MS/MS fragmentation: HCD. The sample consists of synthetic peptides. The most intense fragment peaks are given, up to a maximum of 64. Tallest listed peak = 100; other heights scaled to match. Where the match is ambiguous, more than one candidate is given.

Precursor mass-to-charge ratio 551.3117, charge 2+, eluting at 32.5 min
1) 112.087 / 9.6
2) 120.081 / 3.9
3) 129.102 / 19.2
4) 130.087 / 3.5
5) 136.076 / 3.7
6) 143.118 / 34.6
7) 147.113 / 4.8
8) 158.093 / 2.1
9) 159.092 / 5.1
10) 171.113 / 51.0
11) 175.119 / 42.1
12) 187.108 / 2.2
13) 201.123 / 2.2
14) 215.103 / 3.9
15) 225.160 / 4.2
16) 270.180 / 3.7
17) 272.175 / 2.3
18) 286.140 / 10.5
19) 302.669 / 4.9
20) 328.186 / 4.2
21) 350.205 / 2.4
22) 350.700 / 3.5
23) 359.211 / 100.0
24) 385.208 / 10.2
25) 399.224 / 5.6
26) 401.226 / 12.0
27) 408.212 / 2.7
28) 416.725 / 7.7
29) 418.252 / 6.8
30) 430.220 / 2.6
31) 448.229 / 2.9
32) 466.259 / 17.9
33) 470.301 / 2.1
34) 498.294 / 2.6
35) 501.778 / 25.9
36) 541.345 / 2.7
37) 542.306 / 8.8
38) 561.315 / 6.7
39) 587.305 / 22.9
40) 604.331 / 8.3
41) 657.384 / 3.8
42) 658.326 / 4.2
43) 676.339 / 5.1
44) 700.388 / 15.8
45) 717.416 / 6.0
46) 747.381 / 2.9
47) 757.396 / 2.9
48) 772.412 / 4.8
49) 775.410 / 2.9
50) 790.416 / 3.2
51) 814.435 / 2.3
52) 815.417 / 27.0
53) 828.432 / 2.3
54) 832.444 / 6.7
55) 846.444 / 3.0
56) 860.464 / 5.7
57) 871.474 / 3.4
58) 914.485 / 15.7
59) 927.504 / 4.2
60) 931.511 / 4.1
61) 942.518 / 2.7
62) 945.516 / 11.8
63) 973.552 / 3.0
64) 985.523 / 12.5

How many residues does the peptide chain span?
The peptide has 9 residues.

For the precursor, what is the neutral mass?
The calculation (m/z − 1.00728) × 2 returns 1100.609 Da.

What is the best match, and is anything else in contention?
{"VAVDLWSRR": "99%"}

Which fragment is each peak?
112.087 is immonium R-NH3, 143.118 is a2+, 158.093 is y1-NH3+, 159.092 is immonium W, 171.113 is b2+, 175.119 is y1+, 187.108 is VD-CO internal, 215.103 is VD internal, 270.180 is b3+, 286.140 is AVD internal, 302.669 is y4++, 328.186 is VDL internal, 350.205 is y5-H2O++, 350.700 is y5-NH3++, 359.211 is y5++, 385.208 is b4+, 399.224 is AVDL internal, 401.226 is y3-NH3+, 408.212 is y6-NH3++, 416.725 is y6++, 418.252 is y3+, 430.220 is WSR internal, 466.259 is y7++, 470.301 is a5+, 498.294 is b5+, 501.778 is y8++, 542.306 is prec-H2O++, 587.305 is y4-NH3+, 604.331 is y4+, 700.388 is y5-NH3+, 717.416 is y5+, 814.435 is y6-H2O+, 815.417 is y6-NH3+, 832.444 is y6+, 914.485 is y7-NH3+, 927.504 is b8+, 931.511 is y7+, 985.523 is y8-NH3+